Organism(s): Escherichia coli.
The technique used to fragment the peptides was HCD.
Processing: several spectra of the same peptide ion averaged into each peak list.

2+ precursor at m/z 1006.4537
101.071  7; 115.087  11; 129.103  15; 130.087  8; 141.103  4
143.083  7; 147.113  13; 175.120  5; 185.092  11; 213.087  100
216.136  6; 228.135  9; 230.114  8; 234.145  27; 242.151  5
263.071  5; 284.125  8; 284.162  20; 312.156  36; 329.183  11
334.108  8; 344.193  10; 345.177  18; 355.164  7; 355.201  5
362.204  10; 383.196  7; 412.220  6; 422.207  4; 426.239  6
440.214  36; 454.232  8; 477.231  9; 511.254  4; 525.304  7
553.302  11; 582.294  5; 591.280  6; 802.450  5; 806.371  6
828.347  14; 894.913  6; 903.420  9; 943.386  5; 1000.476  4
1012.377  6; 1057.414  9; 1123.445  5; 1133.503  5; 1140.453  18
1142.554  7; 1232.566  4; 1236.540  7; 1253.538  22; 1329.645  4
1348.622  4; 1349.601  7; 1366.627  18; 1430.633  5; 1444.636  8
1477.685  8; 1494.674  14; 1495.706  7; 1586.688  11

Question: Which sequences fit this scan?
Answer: AAPDVQLLM[Oxidation]NDSQNDQSK + a sodium ion in place of a proton (+21.982 Da) (site open) 99%

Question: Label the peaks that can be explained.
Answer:
101.07 Imm-Q
115.09 a2
129.10 y1-H2O
130.09 y1-NH3
143.08 b2
147.11 y1
216.14 y2-H2O
234.15 y2
284.13 int(APD)
312.16 int(PDV)
344.19 y3-H2O
345.18 y3-NH3
355.16 b4
362.20 y3
383.20 int(APDV)
426.24 a5
440.21 int(PDVQ)
454.23 b5
477.23 y4
553.30 int(PDVQL)
582.29 b6
591.28 y5
806.37 y7
943.39 y8
1057.41 y9
1140.45 y10-CH4SO
1142.55 b11-CH4SO
1253.54 y11-CH4SO
1366.63 y12-CH4SO
1430.63 y12
1494.67 y13-CH4SO

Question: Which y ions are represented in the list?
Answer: y1, y2, y3, y4, y5, y7, y8, y9 and y12.

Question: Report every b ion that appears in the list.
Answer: b2, b4, b5 and b6.